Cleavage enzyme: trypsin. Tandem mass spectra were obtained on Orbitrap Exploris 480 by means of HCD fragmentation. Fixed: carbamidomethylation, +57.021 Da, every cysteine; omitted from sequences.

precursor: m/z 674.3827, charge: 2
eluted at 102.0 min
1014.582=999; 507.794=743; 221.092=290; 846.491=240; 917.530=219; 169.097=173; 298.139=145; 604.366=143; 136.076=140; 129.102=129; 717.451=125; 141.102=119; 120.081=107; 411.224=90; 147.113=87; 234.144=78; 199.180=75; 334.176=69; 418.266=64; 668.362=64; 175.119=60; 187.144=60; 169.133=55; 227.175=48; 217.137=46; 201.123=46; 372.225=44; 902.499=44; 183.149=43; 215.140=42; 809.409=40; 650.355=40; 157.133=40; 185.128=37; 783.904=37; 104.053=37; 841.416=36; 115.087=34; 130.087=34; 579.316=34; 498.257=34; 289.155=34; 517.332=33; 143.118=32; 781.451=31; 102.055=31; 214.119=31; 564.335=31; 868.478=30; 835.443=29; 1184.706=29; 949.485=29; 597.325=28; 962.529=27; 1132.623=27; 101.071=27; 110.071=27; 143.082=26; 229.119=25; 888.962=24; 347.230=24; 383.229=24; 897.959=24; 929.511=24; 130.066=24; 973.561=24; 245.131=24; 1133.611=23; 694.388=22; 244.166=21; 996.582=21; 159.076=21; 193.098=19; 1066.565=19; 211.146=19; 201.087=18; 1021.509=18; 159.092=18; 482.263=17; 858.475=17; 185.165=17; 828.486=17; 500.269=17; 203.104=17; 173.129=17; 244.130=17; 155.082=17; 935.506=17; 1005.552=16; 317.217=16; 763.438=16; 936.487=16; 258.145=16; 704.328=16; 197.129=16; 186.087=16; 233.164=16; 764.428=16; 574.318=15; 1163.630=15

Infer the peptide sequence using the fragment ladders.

The precursor at m/z 674.3827 with charge 2+ has a neutral mass of 1346.751 Da.

From a start of water plus a proton (19.018), the y ions read from the C-terminal end:
y1 147.113: +128.095 = K
y2 234.144: +87.031 = S
y3 347.230: +113.086 = L/I
y4 418.266: +71.036 = A
y5 517.332: +99.066 = V
y6 604.366: +87.034 = S
y7 717.451: +113.085 = L/I
y8 846.491: +129.040 = E
y9 917.530: +71.039 = A
y10 1014.582: +97.052 = P
Last y -> MH+ (whole peptide): 333.18 = a stretch of undetermined residues

b-ion ladder, read starting at the N-terminus, from a single proton (1.007):
b2 221.092: +220.085 = a mass that would fit G + Y
b3 334.176: +113.084 = L/I

Reading, N- to C-terminus: <220.085>LPAELSVALSK (unresolved stretches are given as masses). Any L could be I.

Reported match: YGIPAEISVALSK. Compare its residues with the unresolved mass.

220.085 Da is YG, whose residues add up to 220.085.
The peptide's calculated mass is 1346.745 Da.

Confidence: 99%
Explained peaks: immonium E 102.06, y1-H2O 129.10, y1-NH3 130.09, immonium Y 136.08, PA-CO internal 141.10, y1 147.11, AL-CO internal 157.13, PA internal 169.10, IS-CO internal 173.13, IP-CO internal 183.15, AL internal 185.13, a2 193.10, AE internal 201.09, IS internal 201.12, IP internal 211.15, b2 221.09, y2 234.14, SVA internal 258.15, PAE internal 298.14, b3 334.18, y3 347.23, IPAE internal 411.22, y4 418.27, PAEIS internal 498.26, y10++ 507.79, y5 517.33, y11++ 564.34, PAEISV internal 597.33, y6 604.37, y7 717.45, y8-H2O 828.49, y8 846.49, y9 917.53, y10 1014.58